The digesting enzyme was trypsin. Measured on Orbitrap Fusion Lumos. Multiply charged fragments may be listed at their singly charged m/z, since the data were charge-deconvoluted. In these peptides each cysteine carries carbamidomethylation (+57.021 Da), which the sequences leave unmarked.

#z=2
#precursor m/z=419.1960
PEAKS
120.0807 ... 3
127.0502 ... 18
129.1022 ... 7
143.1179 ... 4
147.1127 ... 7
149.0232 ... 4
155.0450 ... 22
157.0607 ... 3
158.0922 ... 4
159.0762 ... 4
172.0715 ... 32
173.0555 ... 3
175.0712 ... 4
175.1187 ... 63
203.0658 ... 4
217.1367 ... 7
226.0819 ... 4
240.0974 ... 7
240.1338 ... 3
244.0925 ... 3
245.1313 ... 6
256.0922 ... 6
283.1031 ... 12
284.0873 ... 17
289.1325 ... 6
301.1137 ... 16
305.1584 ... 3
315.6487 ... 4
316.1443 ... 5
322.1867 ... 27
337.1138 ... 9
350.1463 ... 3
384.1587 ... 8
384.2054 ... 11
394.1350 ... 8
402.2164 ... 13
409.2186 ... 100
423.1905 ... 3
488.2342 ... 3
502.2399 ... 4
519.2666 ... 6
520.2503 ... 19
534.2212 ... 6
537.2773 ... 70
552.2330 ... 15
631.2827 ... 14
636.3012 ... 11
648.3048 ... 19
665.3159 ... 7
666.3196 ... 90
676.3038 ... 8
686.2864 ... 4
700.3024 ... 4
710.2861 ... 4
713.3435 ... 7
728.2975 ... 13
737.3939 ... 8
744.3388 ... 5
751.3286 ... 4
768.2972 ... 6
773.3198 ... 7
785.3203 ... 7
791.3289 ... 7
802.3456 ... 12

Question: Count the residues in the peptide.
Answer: 7 amino acid residues.

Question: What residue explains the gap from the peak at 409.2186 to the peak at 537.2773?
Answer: A gap of 128.0587 fits glutamine (Q), residue mass 128.0586.

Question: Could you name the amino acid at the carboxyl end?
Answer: R = arginine.

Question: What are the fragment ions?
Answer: 175.12 y1 +R | 322.19 y2 +F | 409.22 y3 +S | 537.28 y4 +Q | 666.32 y5 +E | 172.07 b2 +GN | 301.11 b3 +E | 158.09 y1-NH3 | 305.16 y2-NH3 | 519.27 y4-H2O | 520.25 y4-NH3 | 648.30 y5-H2O | 155.05 b2-NH3 | 283.10 b3-H2O | 284.09 b3-NH3 | 226.08 int(NE-H2O) | 244.09 int(NE) | 120.08 F immonium

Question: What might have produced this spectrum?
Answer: {"GNEQSFR": "almost certain, 99%"}

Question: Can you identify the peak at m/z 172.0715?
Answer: Ion b2 is the peak at m/z 172.0715: the first 2 residues (GN), charge 1+.

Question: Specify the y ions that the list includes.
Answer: y1, y2, y3, y4 and y5.